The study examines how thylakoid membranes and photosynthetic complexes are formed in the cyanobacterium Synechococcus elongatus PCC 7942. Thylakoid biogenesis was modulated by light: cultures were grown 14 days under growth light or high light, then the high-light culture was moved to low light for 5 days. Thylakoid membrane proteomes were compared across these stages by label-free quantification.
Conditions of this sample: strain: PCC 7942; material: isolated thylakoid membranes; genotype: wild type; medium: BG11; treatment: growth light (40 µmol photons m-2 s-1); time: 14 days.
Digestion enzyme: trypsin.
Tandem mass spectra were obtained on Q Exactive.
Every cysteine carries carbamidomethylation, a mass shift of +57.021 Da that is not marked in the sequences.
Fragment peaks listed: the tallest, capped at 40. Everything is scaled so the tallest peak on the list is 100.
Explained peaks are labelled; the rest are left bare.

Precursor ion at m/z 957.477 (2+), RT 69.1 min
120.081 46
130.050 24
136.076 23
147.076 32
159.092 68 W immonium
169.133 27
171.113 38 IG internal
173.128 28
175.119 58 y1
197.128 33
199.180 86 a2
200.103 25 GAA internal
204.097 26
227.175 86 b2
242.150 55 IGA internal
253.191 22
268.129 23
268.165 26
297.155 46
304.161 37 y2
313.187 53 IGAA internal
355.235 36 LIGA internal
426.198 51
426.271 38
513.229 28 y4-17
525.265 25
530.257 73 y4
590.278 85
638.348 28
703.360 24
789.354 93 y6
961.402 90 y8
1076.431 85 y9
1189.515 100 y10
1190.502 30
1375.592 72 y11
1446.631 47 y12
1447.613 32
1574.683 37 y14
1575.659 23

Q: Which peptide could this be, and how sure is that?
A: LLIGAAWLDGDMQPEER
Estimated probability: 0.99
Other possibilities: none